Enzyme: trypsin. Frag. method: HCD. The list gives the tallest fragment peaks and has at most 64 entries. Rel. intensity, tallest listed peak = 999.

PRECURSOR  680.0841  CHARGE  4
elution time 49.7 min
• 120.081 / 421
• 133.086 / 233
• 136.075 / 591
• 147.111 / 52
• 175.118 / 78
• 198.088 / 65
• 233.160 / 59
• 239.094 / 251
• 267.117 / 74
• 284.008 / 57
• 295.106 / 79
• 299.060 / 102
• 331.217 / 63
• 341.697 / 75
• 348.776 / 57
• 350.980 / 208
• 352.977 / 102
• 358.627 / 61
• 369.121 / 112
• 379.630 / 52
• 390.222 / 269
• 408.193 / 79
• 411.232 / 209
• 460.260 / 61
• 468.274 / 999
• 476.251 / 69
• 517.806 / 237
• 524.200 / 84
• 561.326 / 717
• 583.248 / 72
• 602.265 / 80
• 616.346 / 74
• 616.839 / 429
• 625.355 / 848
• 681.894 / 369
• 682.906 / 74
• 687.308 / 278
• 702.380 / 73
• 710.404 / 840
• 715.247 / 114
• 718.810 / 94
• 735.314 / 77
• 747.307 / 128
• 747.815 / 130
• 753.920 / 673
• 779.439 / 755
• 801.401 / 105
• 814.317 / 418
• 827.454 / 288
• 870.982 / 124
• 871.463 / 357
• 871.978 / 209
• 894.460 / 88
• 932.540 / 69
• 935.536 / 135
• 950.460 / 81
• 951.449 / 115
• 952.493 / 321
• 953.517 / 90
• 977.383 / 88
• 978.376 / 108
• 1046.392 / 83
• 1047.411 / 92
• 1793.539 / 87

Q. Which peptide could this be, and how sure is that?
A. WHDM[Oxidation]EVYSFSGLQSVPPLAPERR (confident)

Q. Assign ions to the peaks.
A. 175.12 = y1 | 331.22 = y2 | 460.26 = y3 | 935.54 = y8 | 468.27 = y8++ | 517.81 = y9++ | 561.33 = y10++ | 625.36 = y11++ | 681.89 = y12++ | 710.40 = y13++ | 753.92 = y14++ | 827.45 = y15++ | 952.49 = y17++ | 715.25 = b5 | 814.32 = b6 | 977.38 = b7 | 411.23 = y7-NH3++ | 616.35 = y11-H2O++ | 616.84 = y11-NH3++ | 1046.39 = b8-H2O | 120.08 = Imm-F | 136.08 = Imm-Y

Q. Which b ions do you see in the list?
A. b5, b6 and b7.

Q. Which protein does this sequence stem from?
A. Oxidative stress-responsive serine-rich protein 1 (OSER1, Q9NX31), residues 209 to 231.

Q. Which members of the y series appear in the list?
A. y1, y2, y3, y8, y9, y10, y11, y12, y13, y14, y15 and y17.